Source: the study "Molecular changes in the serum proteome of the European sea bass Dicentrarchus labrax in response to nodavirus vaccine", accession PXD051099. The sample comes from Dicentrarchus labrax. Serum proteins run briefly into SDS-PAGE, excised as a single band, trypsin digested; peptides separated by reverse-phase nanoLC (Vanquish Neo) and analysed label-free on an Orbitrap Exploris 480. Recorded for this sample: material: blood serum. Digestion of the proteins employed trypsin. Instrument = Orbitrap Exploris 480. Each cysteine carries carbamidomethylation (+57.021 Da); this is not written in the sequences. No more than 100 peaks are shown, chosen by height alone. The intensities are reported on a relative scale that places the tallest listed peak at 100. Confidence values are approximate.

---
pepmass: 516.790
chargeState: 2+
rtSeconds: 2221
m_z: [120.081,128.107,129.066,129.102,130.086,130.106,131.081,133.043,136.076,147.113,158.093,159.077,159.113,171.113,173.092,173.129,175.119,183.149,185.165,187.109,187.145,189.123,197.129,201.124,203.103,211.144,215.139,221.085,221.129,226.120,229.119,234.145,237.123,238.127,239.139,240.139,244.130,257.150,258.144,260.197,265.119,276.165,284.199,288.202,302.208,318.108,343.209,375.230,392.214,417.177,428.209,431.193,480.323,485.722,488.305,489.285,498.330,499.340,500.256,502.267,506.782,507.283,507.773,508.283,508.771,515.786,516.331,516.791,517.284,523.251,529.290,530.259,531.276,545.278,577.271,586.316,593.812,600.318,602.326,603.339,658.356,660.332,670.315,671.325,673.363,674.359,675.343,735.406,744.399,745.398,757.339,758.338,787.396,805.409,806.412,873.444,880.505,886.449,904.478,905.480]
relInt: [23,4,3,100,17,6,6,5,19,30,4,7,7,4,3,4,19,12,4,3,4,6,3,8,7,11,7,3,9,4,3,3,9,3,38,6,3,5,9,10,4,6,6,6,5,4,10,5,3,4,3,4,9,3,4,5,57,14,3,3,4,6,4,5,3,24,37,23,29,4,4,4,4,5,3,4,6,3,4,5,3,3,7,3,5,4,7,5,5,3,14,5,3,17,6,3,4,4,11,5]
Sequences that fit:
1) KVW(ox)DIVEK (90%)
Mods: oxidation on W3
Formula: C48H77N11O14
Calculated monoisotopic mass: 1031.5651 Da
Matched intensity: 29%
Bonds covered: 6 of 7
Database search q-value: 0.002
Protein match: Complement C3 (LOC127354389, A0A8C4HN87)
Residues: 602-609
Taxon: Dicentrarchus labrax
Neutral mass: 1031.565 Da
Peak identities: {"147.113": "y1", "488.305": "y4", "603.339": "y5", "805.409": "y6", "904.478": "y7", "545.278": "b4", "658.356": "b5", "129.102": "y1-H2O", "130.086": "y1-NH3", "258.144": "y2-H2O", "787.396": "y6-H2O", "211.144": "b2-NH3", "516.791": "precursor^2", "130.106": "y1-H2O M+1", "806.412": "y6 M+1", "905.480": "y7 M+1"}